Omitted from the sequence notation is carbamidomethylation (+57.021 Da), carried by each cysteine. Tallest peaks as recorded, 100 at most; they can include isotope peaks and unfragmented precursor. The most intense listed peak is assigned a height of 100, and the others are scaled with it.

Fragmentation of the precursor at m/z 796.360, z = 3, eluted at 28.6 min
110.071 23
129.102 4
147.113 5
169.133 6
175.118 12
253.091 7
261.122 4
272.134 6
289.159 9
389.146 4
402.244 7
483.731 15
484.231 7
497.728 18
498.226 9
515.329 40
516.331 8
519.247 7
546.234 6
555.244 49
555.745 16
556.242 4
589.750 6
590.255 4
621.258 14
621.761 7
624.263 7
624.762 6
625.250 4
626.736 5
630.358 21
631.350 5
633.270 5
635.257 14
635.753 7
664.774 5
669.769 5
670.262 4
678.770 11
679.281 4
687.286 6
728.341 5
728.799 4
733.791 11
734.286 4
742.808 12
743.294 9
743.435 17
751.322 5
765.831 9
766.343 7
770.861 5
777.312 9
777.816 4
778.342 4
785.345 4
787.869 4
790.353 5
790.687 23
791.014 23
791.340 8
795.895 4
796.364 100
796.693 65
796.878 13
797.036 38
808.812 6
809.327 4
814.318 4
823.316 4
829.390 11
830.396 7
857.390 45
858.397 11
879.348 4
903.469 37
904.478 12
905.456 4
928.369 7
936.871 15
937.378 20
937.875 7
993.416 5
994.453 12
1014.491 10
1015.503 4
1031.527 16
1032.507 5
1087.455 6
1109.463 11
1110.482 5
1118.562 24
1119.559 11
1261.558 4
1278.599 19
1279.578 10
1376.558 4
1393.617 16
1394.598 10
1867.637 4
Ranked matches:
- PVRNCTEHDCSQCIDLLNR	very strong
PTMs: only the fixed ones
Calculated monoisotopic mass: 2386.0576 Da
Explained intensity: 61%
Neutral mass: 2386.058 Da
Ions assigned:
110.07,imm. H
169.13,a2+
175.12,y1+
253.09,internal HD
272.13,y2-NH3+
289.16,y2+
389.15,internal CID
402.24,y3+
497.73,b8++
498.23,b8++ isotope
515.33,y4+
516.33,y4+ isotope
546.23,b9-H2O++
555.24,b9++
555.75,b9++ isotope
556.24,b9++ 2nd isotope
626.74,b10-NH3++
630.36,y5+
635.26,b10++
635.75,b10++ isotope
669.77,b11-H2O++
670.26,b11-NH3++
678.77,b11++
728.34,b6+
733.79,b12-H2O++
742.81,b12++
743.44,y6+
765.83,y12++
790.35,prec-H2O+++
790.69,prec-NH3+++
791.01,prec-NH3+++ isotope
814.32,b13-NH3++
829.39,a7+
830.40,a7+ isotope
857.39,b7+
858.40,b7+ isotope
879.35,b14++
903.47,y7+
904.48,y7+ isotope
928.37,b15-NH3++
936.87,b15++
937.38,b15++ isotope
937.88,b15++ 2nd isotope
993.42,b16++
994.45,b8+
1014.49,y8-NH3+
1031.53,y8+
1087.46,y17-NH3++
1109.46,b9+
1118.56,y9+
1119.56,y9+ isotope
1261.56,y10-NH3+
1278.60,y10+
1393.62,y11+

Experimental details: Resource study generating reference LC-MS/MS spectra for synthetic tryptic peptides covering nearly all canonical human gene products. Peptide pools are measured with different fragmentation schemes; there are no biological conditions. Experimental condition: run type: standard. How were the ions fragmented? By HCD. The peptides are synthetic standards.